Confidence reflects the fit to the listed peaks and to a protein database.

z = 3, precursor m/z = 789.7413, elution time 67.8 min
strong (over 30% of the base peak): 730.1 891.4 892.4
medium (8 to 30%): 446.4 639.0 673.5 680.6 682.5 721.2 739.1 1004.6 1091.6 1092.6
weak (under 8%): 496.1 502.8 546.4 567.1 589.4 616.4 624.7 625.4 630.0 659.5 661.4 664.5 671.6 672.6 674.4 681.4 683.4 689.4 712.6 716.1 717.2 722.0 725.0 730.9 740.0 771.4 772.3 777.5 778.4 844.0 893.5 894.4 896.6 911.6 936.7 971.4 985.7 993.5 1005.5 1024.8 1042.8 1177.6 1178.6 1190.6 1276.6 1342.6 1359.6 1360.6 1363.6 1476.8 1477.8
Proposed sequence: LGIDFDKTTGEVSLPINASFDK
Match confidence: very strong
Formula: C106H167N25O36; Mass error: +0.6 ppm; Backbone bonds with an ion: 7 of 21
Fragment annotation:
* 891.4 = y8
* 1004.6 = y9
* 1091.6 = y10
* 1190.6 = y11
* 911.6 = y17^2
* 661.4 = b6
* 1177.6 = b11
* 589.4 = b11^2
* 1276.6 = b12
* 639.0 = b12^2
* 1363.6 = b13
* 682.5 = b13^2
* 1476.8 = b14
* 739.1 = b14^2
* 936.7 = b18^2
* 680.6 = y13-NH3^2
* 772.3 = b7-NH3
* 673.5 = b13-H2O^2
* 730.1 = b14-H2O^2
* 778.4 = b15-H2O^2
* 892.4 = y8 iso1
* 1005.5 = y9 iso1
* 1092.6 = y10 iso1
* 1178.6 = b11 iso1

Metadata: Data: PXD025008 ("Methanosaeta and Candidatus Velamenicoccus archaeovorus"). The sample: run type: fraction series; organism: Methanosaeta and Candidatus Velamenicoccus archaeovorus (enrichment culture); material: cells; medium: methanogenic medium with limonene as carbon source; extract: 10 000 S pellet (10kS cells); fraction: gel slice 01. Protease for the digest: trypsin. Note that the data were acquired on LTQ Orbitrap Velos with CID fragmentation. Fragment tolerance: 0.5 m/z.